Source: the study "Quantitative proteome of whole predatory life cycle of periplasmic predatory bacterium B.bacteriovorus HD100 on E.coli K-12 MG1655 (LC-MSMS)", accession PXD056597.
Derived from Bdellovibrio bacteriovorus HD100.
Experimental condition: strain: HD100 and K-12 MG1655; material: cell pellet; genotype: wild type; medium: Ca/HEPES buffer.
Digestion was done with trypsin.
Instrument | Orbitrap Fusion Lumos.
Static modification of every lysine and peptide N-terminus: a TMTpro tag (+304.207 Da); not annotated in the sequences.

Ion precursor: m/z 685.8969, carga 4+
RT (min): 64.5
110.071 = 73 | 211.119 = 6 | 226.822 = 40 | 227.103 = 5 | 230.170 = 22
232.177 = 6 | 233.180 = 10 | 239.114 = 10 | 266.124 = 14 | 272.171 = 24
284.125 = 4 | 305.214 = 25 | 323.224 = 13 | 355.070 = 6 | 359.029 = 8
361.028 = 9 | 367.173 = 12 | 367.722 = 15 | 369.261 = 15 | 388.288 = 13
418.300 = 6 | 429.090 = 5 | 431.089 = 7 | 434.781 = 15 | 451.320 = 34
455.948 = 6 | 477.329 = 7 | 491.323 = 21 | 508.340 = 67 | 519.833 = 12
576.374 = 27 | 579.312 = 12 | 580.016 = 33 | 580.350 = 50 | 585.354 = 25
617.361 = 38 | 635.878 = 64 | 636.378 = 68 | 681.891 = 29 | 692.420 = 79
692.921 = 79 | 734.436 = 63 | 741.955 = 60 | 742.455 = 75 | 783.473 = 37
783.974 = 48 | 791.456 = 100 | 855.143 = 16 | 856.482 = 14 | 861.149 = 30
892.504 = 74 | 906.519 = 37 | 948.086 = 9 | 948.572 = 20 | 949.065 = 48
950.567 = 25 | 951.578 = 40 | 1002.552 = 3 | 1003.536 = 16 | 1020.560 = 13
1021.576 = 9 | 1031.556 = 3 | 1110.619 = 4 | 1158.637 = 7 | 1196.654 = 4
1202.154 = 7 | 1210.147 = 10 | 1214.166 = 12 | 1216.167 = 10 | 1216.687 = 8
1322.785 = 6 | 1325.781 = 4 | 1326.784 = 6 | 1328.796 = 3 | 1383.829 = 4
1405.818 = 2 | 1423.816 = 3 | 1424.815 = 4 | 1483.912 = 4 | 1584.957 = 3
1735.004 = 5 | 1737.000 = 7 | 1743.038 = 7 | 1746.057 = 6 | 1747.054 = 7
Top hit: KMIGMTLVTHQTGPEGK
Confidence: confident, 99%
Calculated mass: 2739.5597 Da; Share of listed intensity explained: 61%; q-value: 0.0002; Organism: Bdellovibrio bacteriovorus; Neutral mass: 2739.558 Da; Order taken from the database: P14-E15
Interpreted peaks: {"110.071": "imm. H", "211.119": "internal TH-CO", "227.103": "internal PE", "239.114": "internal TH", "266.124": "internal HQ", "284.125": "internal GPE", "305.214": "whole tag", "367.173": "internal THQ", "367.722": "y4(2+)", "369.261": "b1(2+)", "434.781": "b2(2+)", "451.320": "y1", "491.323": "b3(2+)", "508.340": "y2", "519.833": "b4(2+)", "579.312": "y8(2+)", "585.354": "b5(2+)", "635.878": "b6(2+)", "636.378": "b6(2+) M+1", "692.420": "b7(2+)", "692.921": "b7(2+) M+1", "734.436": "y4", "741.955": "b8(2+)", "742.455": "b8(2+) M+1", "783.473": "b9-H2O(2+)", "783.974": "b9-H2O(2+) M+1", "791.456": "y5", "892.504": "y6", "1003.536": "y7-NH3", "1020.560": "y7", "1383.829": "b7"}